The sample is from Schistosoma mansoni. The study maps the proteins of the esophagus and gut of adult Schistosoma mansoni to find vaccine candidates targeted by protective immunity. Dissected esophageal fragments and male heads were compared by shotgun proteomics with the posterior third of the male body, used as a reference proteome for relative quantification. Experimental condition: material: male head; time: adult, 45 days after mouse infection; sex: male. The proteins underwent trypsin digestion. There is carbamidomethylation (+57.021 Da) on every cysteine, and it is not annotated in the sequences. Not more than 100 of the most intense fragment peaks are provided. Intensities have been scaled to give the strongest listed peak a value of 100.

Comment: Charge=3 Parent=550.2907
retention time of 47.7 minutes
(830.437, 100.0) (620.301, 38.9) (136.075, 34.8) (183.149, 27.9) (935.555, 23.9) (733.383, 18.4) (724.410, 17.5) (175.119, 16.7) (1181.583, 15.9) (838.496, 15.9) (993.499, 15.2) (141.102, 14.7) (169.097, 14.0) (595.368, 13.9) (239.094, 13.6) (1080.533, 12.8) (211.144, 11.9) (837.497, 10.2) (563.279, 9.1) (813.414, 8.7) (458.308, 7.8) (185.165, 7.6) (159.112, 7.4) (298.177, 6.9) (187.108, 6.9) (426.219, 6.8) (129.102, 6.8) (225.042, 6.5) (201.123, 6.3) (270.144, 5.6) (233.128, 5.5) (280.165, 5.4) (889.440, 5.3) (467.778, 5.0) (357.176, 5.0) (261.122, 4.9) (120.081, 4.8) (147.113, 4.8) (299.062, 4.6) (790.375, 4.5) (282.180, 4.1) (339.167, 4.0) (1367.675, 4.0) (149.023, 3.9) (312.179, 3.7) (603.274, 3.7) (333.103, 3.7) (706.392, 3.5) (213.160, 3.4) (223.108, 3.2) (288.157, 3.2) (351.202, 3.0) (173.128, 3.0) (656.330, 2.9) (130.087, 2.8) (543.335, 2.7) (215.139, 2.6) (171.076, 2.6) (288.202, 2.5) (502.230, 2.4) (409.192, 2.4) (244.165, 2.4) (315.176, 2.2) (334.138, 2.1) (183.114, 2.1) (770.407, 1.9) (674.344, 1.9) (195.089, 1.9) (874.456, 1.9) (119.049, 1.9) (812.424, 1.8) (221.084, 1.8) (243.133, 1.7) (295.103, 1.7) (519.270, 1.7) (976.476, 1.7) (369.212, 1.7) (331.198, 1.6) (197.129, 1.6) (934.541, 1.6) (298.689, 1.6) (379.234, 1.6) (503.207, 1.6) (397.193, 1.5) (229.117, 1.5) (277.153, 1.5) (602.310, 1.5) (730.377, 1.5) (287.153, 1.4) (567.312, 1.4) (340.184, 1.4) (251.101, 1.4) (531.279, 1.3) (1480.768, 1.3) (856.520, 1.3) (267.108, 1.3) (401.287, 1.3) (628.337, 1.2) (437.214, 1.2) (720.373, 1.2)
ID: APLSVTSYPIGHNHR
Confidence: near certain
Chemical formula: C73H113N23O21 | Mass error: +1.3 ppm | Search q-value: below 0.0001 | Observed mass: 1647.850 Da | Residues whose order the peaks leave open: A1-P2
Peak assignments:
- 136.075: Imm-Y
- 141.102: a2
- 159.112: int(SV-CO)
- 169.097: b2
- 173.128: int(LS-CO)
- 175.119: y1
- 183.114: int(LS-H2O)
- 183.149: int(PL-CO)
- 187.108: int(SV)
- 195.089: int(GH)
- 201.123: int(LS)
- 211.144: int(PL)
- 223.108: int(SY-CO)
- 233.128: int(YP-CO)
- 251.101: int(SY)
- 261.122: int(YP)
- 270.144: int(SVT-H2O)
- 280.165: int(PLS-H2O)
- 282.180: b3
- 288.157: int(SVT)
- 298.177: int(PLS)
- 312.179: y2
- 351.202: b4-H2O
- 369.212: b4
- 409.192: y3-NH3
- 426.219: y3
- 519.270: int(PIGHN)
- 563.279: y4
- 603.274: y5-NH3
- 620.301: y5
- 656.330: int(PIGHNH)
- 733.383: y6
- 813.414: y7-NH3
- 830.437: y7
- 976.476: y8-NH3
- 993.499: y8
- 1080.533: y9
- 1181.583: y10
- 1367.675: y12
- 1480.768: y13